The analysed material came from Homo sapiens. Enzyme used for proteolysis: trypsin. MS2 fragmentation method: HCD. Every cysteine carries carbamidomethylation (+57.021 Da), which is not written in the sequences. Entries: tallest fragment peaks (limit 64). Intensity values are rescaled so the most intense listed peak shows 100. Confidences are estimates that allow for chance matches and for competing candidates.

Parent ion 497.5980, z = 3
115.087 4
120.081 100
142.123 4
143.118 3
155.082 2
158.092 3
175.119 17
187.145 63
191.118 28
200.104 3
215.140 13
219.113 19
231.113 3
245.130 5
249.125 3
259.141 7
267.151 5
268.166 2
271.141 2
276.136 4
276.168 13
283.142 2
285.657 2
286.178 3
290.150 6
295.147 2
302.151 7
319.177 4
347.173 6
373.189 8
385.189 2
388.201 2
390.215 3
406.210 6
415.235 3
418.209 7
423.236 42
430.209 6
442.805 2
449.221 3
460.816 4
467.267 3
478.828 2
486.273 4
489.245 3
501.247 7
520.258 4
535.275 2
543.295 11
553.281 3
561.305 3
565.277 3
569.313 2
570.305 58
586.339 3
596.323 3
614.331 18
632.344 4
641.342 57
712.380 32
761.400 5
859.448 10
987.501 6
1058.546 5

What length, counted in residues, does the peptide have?
Residue count: 14.

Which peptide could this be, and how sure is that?
TIAFAGAFAAFFTR, 99%

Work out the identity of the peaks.
175.119 -> y1, 276.168 -> y2, 423.236 -> y3, 570.305 -> y4, 285.657 -> y4^2, 641.342 -> y5, 712.380 -> y6, 859.448 -> y7, 987.501 -> y9, 1058.546 -> y10, 215.140 -> b2, 286.178 -> b3, 561.305 -> b6, 632.344 -> b7, 158.092 -> y1-NH3, 259.141 -> y2-NH3, 406.210 -> y3-NH3, 553.281 -> y4-NH3, 268.166 -> b3-H2O, 415.235 -> b4-H2O, 486.273 -> b5-H2O, 543.295 -> b6-H2O, 614.331 -> b7-H2O, 761.400 -> b8-H2O, 187.145 -> a2, 191.118 -> internal AF-CO, 200.104 -> internal AGA, 219.113 -> internal AF, 231.113 -> internal FT-H2O, 249.125 -> internal FT, 267.151 -> internal FF-CO, 276.136 -> internal FAG, 290.150 -> internal AFA, 295.147 -> internal FF, 347.173 -> internal AFAG, 120.081 -> imm. F

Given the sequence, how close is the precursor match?
By calculation the m/z is 497.5979, which means an error of +0.3 ppm.

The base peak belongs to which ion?
The signal at m/z 120.081 is annotated imm. F: the immonium ion of phenylalanine.

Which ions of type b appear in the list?
b2, b3, b6 and b7.

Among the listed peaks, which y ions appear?
y1, y2, y3, y4, y5, y6, y7, y9 and y10.